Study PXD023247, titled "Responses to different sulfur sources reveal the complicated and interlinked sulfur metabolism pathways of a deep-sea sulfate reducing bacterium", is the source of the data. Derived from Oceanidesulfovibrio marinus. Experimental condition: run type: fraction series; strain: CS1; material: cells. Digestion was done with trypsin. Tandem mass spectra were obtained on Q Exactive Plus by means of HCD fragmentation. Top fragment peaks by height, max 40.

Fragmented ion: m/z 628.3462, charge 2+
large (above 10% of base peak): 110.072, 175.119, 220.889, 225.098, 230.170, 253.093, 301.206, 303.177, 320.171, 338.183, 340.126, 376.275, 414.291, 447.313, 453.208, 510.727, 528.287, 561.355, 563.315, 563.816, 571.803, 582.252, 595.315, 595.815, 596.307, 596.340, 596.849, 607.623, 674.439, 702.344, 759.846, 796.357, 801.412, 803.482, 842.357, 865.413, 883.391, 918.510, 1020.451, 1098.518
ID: LSHDELNAK[TMT6plex]
Confidence in the match: 0.99
Calculated monoisotopic mass: 1254.6771 Da
Intensity explained: 51%
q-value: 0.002
Organism: Oceanidesulfovibrio marinus
Measured neutral mass: 1254.678 Da
Residues whose order the peaks leave open: none
Assignments:
ion	m/z
y1	376.275
y2	447.313
y3	561.355
y4	674.439
y5	803.482
y6	918.510
y7++	528.287
y8++	571.803
b3	338.183
b4	453.208
b5	582.252
b3-H2O	320.171
internal SH	225.098
internal HD	253.093
internal SHD	340.126
Imm-H	110.072
whole tag	230.170